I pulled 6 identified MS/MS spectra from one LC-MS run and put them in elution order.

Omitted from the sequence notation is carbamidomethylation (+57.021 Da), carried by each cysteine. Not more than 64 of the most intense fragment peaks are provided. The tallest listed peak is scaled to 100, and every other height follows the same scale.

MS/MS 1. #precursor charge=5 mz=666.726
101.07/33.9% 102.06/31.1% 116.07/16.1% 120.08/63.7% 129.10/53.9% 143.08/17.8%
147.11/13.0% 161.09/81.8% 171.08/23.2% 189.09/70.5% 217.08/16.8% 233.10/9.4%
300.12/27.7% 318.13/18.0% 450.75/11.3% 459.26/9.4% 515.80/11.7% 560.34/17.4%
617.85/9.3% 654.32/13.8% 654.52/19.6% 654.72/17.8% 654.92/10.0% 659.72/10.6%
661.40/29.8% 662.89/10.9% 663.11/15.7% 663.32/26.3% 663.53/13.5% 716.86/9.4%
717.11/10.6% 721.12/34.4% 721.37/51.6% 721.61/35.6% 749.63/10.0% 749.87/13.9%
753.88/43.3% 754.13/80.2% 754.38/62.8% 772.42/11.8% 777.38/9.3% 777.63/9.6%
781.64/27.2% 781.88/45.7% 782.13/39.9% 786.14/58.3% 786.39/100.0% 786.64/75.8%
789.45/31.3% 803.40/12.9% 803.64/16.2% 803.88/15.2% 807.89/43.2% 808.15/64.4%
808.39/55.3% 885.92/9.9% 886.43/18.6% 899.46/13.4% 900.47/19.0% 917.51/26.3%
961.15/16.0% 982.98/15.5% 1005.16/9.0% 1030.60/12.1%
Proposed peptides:
- TSEMGQSTKESAQSGKDNTQGFLQQTGEKVK (90%)
Ions assigned:
101.07/33.9% [immonium Q] 102.06/31.1% [immonium E] 116.07/16.1% [?] 120.08/63.7% [immonium F] 129.10/53.9% [y1-H2O] 143.08/17.8% [?]
147.11/13.0% [y1] 161.09/81.8% [a2] 171.08/23.2% [b2-H2O] 189.09/70.5% [b2] 217.08/16.8% [?] 233.10/9.4% [?]
300.12/27.7% [b3-H2O] 318.13/18.0% [b3] 450.75/11.3% [y8-NH3²⁺] 459.26/9.4% [y8²⁺] 515.80/11.7% [y9²⁺] 560.34/17.4% [y5]
617.85/9.3% [y11²⁺] 654.32/13.8% [?] 654.52/19.6% [?] 654.72/17.8% [?] 654.92/10.0% [?] 659.72/10.6% [?]
661.40/29.8% [y6] 662.89/10.9% [?] 663.11/15.7% [?] 663.32/26.3% [prec-NH3⁵⁺] 663.53/13.5% [?] 716.86/9.4% [?]
717.11/10.6% [?] 721.12/34.4% [?] 721.37/51.6% [?] 721.61/35.6% [?] 749.63/10.0% [?] 749.87/13.9% [?]
753.88/43.3% [?] 754.13/80.2% [?] 754.38/62.8% [?] 772.42/11.8% [y7-NH3] 777.38/9.3% [?] 777.63/9.6% [?]
781.64/27.2% [?] 781.88/45.7% [?] 782.13/39.9% [?] 786.14/58.3% [?] 786.39/100.0% [?] 786.64/75.8% [?]
789.45/31.3% [y7] 803.40/12.9% [?] 803.64/16.2% [?] 803.88/15.2% [?] 807.89/43.2% [?] 808.15/64.4% [?]
808.39/55.3% [?] 885.92/9.9% [?] 886.43/18.6% [?] 899.46/13.4% [y25³⁺] 900.47/19.0% [y8-NH3] 917.51/26.3% [y8]
961.15/16.0% [y27³⁺] 982.98/15.5% [?] 1005.16/9.0% [?] 1030.60/12.1% [y9]

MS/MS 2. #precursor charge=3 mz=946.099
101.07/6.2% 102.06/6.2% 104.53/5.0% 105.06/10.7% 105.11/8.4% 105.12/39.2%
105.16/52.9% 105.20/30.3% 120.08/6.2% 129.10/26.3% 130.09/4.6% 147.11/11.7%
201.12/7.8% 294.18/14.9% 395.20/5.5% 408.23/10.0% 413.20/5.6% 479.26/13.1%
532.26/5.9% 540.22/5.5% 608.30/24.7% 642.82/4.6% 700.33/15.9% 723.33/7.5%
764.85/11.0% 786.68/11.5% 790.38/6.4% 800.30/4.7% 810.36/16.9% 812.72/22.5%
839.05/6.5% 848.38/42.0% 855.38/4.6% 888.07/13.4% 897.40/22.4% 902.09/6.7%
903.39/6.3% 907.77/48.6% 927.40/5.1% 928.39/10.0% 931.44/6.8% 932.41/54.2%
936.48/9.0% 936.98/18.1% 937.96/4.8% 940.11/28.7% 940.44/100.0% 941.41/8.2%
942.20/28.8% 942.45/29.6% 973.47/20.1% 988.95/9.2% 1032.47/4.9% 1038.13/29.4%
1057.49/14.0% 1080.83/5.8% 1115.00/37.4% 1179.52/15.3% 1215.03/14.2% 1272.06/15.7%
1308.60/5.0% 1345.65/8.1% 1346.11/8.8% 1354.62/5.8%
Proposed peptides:
- DIGDINRTNERDEGYDLHDEANFK (90%)
Ions assigned:
101.07/6.2% [?] 102.06/6.2% [immonium E] 104.53/5.0% [?] 105.06/10.7% [?] 105.11/8.4% [?] 105.12/39.2% [?]
105.16/52.9% [?] 105.20/30.3% [?] 120.08/6.2% [immonium F] 129.10/26.3% [y1-H2O] 130.09/4.6% [y1-NH3] 147.11/11.7% [y1]
201.12/7.8% [a2] 294.18/14.9% [y2] 395.20/5.5% [?] 408.23/10.0% [y3] 413.20/5.6% [?] 479.26/13.1% [y4]
532.26/5.9% [?] 540.22/5.5% [?] 608.30/24.7% [y5] 642.82/4.6% [b11²⁺] 700.33/15.9% [b12²⁺] 723.33/7.5% [y6]
764.85/11.0% [b13²⁺] 786.68/11.5% [?] 790.38/6.4% [?] 800.30/4.7% [?] 810.36/16.9% [?] 812.72/22.5% [?]
839.05/6.5% [?] 848.38/42.0% [?] 855.38/4.6% [?] 888.07/13.4% [?] 897.40/22.4% [?] 902.09/6.7% [?]
903.39/6.3% [?] 907.77/48.6% [?] 927.40/5.1% [?] 928.39/10.0% [?] 931.44/6.8% [?] 932.41/54.2% [b16²⁺]
936.48/9.0% [?] 936.98/18.1% [?] 937.96/4.8% [?] 940.11/28.7% [?] 940.44/100.0% [?] 941.41/8.2% [?]
942.20/28.8% [?] 942.45/29.6% [?] 973.47/20.1% [y8] 988.95/9.2% [b17²⁺] 1032.47/4.9% [?] 1038.13/29.4% [?]
1057.49/14.0% [b18²⁺] 1080.83/5.8% [?] 1115.00/37.4% [b19²⁺] 1179.52/15.3% [b20²⁺] 1215.03/14.2% [b21²⁺] 1272.06/15.7% [b22²⁺]
1308.60/5.0% [y11] 1345.65/8.1% [?] 1346.11/8.8% [?] 1354.62/5.8% [?]

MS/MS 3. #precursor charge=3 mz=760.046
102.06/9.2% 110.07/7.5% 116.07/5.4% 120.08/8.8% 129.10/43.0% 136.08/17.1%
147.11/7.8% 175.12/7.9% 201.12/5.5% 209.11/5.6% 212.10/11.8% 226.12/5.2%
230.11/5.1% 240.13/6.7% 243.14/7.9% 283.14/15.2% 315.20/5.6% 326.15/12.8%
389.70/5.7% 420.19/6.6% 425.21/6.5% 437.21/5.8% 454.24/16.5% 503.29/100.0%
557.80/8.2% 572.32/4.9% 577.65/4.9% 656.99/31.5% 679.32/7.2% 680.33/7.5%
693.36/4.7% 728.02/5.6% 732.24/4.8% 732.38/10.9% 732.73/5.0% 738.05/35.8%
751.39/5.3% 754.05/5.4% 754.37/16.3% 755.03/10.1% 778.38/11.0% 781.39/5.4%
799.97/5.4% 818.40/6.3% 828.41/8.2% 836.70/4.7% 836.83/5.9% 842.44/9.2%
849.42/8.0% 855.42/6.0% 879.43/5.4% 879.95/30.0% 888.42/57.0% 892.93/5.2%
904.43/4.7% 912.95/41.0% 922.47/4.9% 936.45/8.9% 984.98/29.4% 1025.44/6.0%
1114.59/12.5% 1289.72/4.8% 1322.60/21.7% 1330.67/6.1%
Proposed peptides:
- HAVENGAVAVSEPELKEWGQK (90%)
Ions assigned:
102.06/9.2% [immonium E] 110.07/7.5% [immonium H] 116.07/5.4% [?] 120.08/8.8% [?] 129.10/43.0% [y1-H2O] 136.08/17.1% [?]
147.11/7.8% [y1] 175.12/7.9% [?] 201.12/5.5% [?] 209.11/5.6% [b2] 212.10/11.8% [?] 226.12/5.2% [?]
230.11/5.1% [?] 240.13/6.7% [?] 243.14/7.9% [?] 283.14/15.2% [?] 315.20/5.6% [?] 326.15/12.8% [?]
389.70/5.7% [b8²⁺] 420.19/6.6% [?] 425.21/6.5% [b9²⁺] 437.21/5.8% [b4] 454.24/16.5% [?] 503.29/100.0% [?]
557.80/8.2% [y9²⁺] 572.32/4.9% [?] 577.65/4.9% [?] 656.99/31.5% [?] 679.32/7.2% [b7] 680.33/7.5% [?]
693.36/4.7% [?] 728.02/5.6% [?] 732.24/4.8% [?] 732.38/10.9% [?] 732.73/5.0% [?] 738.05/35.8% [?]
751.39/5.3% [?] 754.05/5.4% [prec-H2O³⁺] 754.37/16.3% [prec-NH3³⁺] 755.03/10.1% [?] 778.38/11.0% [b8] 781.39/5.4% [?]
799.97/5.4% [?] 818.40/6.3% [?] 828.41/8.2% [?] 836.70/4.7% [?] 836.83/5.9% [?] 842.44/9.2% [?]
849.42/8.0% [b9] 855.42/6.0% [?] 879.43/5.4% [?] 879.95/30.0% [?] 888.42/57.0% [?] 892.93/5.2% [?]
904.43/4.7% [?] 912.95/41.0% [?] 922.47/4.9% [?] 936.45/8.9% [?] 984.98/29.4% [?] 1025.44/6.0% [?]
1114.59/12.5% [y9] 1289.72/4.8% [?] 1322.60/21.7% [?] 1330.67/6.1% [y11]

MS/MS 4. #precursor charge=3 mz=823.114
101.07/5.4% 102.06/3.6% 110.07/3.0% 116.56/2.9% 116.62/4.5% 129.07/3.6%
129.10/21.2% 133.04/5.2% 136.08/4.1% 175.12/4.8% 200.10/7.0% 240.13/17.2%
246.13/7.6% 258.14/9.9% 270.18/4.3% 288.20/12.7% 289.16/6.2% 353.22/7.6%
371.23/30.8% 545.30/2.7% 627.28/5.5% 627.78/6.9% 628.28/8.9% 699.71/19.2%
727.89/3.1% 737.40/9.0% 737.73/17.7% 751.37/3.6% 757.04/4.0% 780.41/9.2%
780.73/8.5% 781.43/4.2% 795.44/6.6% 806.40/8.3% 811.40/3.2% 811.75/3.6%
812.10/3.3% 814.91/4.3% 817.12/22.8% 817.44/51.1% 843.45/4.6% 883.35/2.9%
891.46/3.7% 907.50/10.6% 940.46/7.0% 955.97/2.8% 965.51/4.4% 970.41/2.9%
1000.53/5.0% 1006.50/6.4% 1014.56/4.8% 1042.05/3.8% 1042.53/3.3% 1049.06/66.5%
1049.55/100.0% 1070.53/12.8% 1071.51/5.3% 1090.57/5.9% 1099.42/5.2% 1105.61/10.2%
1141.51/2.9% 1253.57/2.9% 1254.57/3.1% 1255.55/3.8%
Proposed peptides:
- EKLPADKAVTREDAEGVIGAELR (90%)
Ions assigned:
101.07/5.4% [GA-CO internal] 102.06/3.6% [a1] 110.07/3.0% [?] 116.56/2.9% [?] 116.62/4.5% [?] 129.07/3.6% [GA internal]
129.10/21.2% [?] 133.04/5.2% [?] 136.08/4.1% [?] 175.12/4.8% [y1] 200.10/7.0% [?] 240.13/17.2% [b2-H2O]
246.13/7.6% [?] 258.14/9.9% [b2] 270.18/4.3% [GVI internal] 288.20/12.7% [y2] 289.16/6.2% [?] 353.22/7.6% [b3-H2O]
371.23/30.8% [b3] 545.30/2.7% [y5] 627.28/5.5% [?] 627.78/6.9% [?] 628.28/8.9% [?] 699.71/19.2% [y20³⁺]
727.89/3.1% [?] 737.40/9.0% [y21³⁺] 737.73/17.7% [?] 751.37/3.6% [?] 757.04/4.0% [?] 780.41/9.2% [?]
780.73/8.5% [?] 781.43/4.2% [?] 795.44/6.6% [?] 806.40/8.3% [?] 811.40/3.2% [?] 811.75/3.6% [?]
812.10/3.3% [?] 814.91/4.3% [?] 817.12/22.8% [prec-H2O³⁺] 817.44/51.1% [prec-NH3³⁺] 843.45/4.6% [y16²⁺] 883.35/2.9% [?]
891.46/3.7% [?] 907.50/10.6% [y17²⁺] 940.46/7.0% [?] 955.97/2.8% [?] 965.51/4.4% [?] 970.41/2.9% [?]
1000.53/5.0% [y19²⁺] 1006.50/6.4% [?] 1014.56/4.8% [y10] 1042.05/3.8% [?] 1042.53/3.3% [?] 1049.06/66.5% [y20²⁺]
1049.55/100.0% [y20²⁺ isotope] 1070.53/12.8% [?] 1071.51/5.3% [?] 1090.57/5.9% [b21²⁺] 1099.42/5.2% [?] 1105.61/10.2% [y21²⁺]
1141.51/2.9% [?] 1253.57/2.9% [?] 1254.57/3.1% [?] 1255.55/3.8% [?]

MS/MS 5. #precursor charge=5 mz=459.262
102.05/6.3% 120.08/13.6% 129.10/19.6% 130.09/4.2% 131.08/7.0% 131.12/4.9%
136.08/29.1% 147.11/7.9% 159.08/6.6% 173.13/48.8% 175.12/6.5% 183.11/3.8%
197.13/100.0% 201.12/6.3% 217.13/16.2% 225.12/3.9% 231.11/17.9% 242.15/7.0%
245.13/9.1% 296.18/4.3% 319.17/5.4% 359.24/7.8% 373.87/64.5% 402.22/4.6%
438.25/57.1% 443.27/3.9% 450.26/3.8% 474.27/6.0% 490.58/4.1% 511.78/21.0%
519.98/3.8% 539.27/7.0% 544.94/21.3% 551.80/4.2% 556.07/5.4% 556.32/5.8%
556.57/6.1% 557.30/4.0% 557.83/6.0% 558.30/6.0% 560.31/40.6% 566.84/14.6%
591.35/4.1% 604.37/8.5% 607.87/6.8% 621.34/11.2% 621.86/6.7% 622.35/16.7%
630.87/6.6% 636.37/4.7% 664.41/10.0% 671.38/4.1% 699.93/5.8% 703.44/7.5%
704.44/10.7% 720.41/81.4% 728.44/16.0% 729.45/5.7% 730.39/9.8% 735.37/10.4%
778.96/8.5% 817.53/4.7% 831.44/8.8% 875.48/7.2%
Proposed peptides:
- ASNLHGGVTGALLRPEKPFLSK (90%)
Ions assigned:
102.05/6.3% [immonium E] 120.08/13.6% [immonium F] 129.10/19.6% [y1-H2O] 130.09/4.2% [y1-NH3] 131.08/7.0% [a2] 131.12/4.9% [?]
136.08/29.1% [?] 147.11/7.9% [y1] 159.08/6.6% [b2] 173.13/48.8% [?] 175.12/6.5% [?] 183.11/3.8% [?]
197.13/100.0% [?] 201.12/6.3% [?] 217.13/16.2% [?] 225.12/3.9% [?] 231.11/17.9% [?] 242.15/7.0% [?]
245.13/9.1% [a3] 296.18/4.3% [y5²⁺] 319.17/5.4% [?] 359.24/7.8% [?] 373.87/64.5% [?] 402.22/4.6% [?]
438.25/57.1% [?] 443.27/3.9% [y11³⁺] 450.26/3.8% [?] 474.27/6.0% [?] 490.58/4.1% [?] 511.78/21.0% [?]
519.98/3.8% [?] 539.27/7.0% [?] 544.94/21.3% [?] 551.80/4.2% [?] 556.07/5.4% [?] 556.32/5.8% [?]
556.57/6.1% [?] 557.30/4.0% [?] 557.83/6.0% [?] 558.30/6.0% [?] 560.31/40.6% [?] 566.84/14.6% [?]
591.35/4.1% [y5] 604.37/8.5% [?] 607.87/6.8% [y10²⁺] 621.34/11.2% [?] 621.86/6.7% [?] 622.35/16.7% [?]
630.87/6.6% [?] 636.37/4.7% [y18³⁺] 664.41/10.0% [y11²⁺] 671.38/4.1% [?] 699.93/5.8% [y12²⁺] 703.44/7.5% [?]
704.44/10.7% [?] 720.41/81.4% [?] 728.44/16.0% [y13²⁺] 729.45/5.7% [?] 730.39/9.8% [?] 735.37/10.4% [?]
778.96/8.5% [y14²⁺] 817.53/4.7% [?] 831.44/8.8% [?] 875.48/7.2% [?]

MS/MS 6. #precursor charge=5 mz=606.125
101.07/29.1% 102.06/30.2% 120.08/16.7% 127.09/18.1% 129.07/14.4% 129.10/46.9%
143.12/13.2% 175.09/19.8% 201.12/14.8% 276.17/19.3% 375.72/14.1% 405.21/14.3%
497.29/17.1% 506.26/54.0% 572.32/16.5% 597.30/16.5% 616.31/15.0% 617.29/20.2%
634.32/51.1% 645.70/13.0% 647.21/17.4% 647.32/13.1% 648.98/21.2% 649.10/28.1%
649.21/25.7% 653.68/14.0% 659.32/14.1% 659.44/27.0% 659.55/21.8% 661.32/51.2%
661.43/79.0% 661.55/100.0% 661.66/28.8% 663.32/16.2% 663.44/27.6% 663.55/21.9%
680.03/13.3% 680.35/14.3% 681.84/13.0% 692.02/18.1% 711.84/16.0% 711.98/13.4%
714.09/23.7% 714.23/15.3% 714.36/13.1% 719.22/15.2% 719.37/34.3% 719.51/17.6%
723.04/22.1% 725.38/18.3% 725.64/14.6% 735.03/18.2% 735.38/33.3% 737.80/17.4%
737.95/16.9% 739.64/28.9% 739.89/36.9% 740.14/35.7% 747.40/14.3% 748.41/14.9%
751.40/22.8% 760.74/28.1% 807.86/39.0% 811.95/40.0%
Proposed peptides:
- AGGLQDKDGGLRELLVGKDDELLQTETR (90%)
Ions assigned:
101.07/29.1% [a2] 102.06/30.2% [immonium E] 120.08/16.7% [?] 127.09/18.1% [?] 129.07/14.4% [b2] 129.10/46.9% [?]
143.12/13.2% [?] 175.09/19.8% [?] 201.12/14.8% [?] 276.17/19.3% [y2] 375.72/14.1% [?] 405.21/14.3% [y3]
497.29/17.1% [?] 506.26/54.0% [y4] 572.32/16.5% [?] 597.30/16.5% [?] 616.31/15.0% [y5-H2O] 617.29/20.2% [y5-NH3]
634.32/51.1% [y5] 645.70/13.0% [?] 647.21/17.4% [?] 647.32/13.1% [?] 648.98/21.2% [?] 649.10/28.1% [?]
649.21/25.7% [?] 653.68/14.0% [?] 659.32/14.1% [?] 659.44/27.0% [?] 659.55/21.8% [?] 661.32/51.2% [?]
661.43/79.0% [?] 661.55/100.0% [?] 661.66/28.8% [?] 663.32/16.2% [?] 663.44/27.6% [?] 663.55/21.9% [?]
680.03/13.3% [b20³⁺] 680.35/14.3% [?] 681.84/13.0% [?] 692.02/18.1% [?] 711.84/16.0% [?] 711.98/13.4% [?]
714.09/23.7% [?] 714.23/15.3% [?] 714.36/13.1% [?] 719.22/15.2% [?] 719.37/34.3% [?] 719.51/17.6% [?]
723.04/22.1% [b21³⁺] 725.38/18.3% [?] 725.64/14.6% [?] 735.03/18.2% [?] 735.38/33.3% [?] 737.80/17.4% [?]
737.95/16.9% [?] 739.64/28.9% [?] 739.89/36.9% [?] 740.14/35.7% [?] 747.40/14.3% [y6] 748.41/14.9% [?]
751.40/22.8% [?] 760.74/28.1% [b22³⁺] 807.86/39.0% [?] 811.95/40.0% [b16²⁺]

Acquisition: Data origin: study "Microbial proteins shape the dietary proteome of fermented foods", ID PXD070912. Proteolysis: trypsin. Mass spectrometer: Orbitrap Exploris 480. Fragmentation method: HCD.